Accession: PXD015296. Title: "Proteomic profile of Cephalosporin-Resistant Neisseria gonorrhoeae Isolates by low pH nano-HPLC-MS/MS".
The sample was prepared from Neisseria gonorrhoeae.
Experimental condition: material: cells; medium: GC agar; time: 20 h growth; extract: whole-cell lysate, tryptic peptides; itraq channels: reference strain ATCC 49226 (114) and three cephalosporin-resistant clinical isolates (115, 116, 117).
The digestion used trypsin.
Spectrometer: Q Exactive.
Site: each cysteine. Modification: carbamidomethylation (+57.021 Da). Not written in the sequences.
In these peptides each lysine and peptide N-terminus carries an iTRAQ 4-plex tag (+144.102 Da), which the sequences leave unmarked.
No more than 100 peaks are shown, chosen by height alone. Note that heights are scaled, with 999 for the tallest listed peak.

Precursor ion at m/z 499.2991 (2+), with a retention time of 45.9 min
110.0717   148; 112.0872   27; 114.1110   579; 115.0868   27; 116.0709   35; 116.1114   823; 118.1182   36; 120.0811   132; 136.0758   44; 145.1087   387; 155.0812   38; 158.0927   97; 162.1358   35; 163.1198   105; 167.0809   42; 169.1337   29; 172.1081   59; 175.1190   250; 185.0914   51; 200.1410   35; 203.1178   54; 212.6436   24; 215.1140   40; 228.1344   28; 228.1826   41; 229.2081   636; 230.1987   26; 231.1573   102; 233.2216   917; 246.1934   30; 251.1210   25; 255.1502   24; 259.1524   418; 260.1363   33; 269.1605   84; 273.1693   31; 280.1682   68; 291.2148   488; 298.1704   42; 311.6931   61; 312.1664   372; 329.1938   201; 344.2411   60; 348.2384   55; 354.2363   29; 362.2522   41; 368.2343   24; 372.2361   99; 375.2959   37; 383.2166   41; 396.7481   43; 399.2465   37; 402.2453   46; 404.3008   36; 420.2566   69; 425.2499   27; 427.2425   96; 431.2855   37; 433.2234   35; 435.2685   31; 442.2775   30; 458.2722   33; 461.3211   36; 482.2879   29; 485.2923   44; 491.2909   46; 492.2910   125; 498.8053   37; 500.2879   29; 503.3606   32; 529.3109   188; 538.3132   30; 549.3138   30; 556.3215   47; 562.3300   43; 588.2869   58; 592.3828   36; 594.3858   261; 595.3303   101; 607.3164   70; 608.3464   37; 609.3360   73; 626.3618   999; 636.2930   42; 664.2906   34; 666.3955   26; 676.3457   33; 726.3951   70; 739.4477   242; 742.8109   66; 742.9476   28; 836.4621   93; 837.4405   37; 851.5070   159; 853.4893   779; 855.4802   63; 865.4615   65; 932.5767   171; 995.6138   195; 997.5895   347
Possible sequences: {"NLPSLPGR": 0.99}
PTMs: only the fixed ones
Theoretical neutral mass: 996.5838 Da
Mass error: -0.2 ppm
Residues the ladder does not order: P6-G7
Ion assignments:
m/z 112.09: R-NH3 immonium
m/z 114.11: reporter ion
m/z 116.11: reporter ion
m/z 145.11: tag ion
m/z 158.09: y1-NH3
m/z 175.12: y1
m/z 215.11: y2-NH3
m/z 231.16: a1
m/z 259.15: b1
m/z 312.17: y3-NH3
m/z 329.19: y3
m/z 344.24: a2
m/z 372.24: b2
m/z 425.25: y4-NH3
m/z 442.28: y4
m/z 529.31: y5
m/z 538.31: b4-H2O
m/z 556.32: b4
m/z 608.35: y6-H2O
m/z 609.34: y6-NH3
m/z 626.36: y6
m/z 739.45: y7
m/z 997.59: prec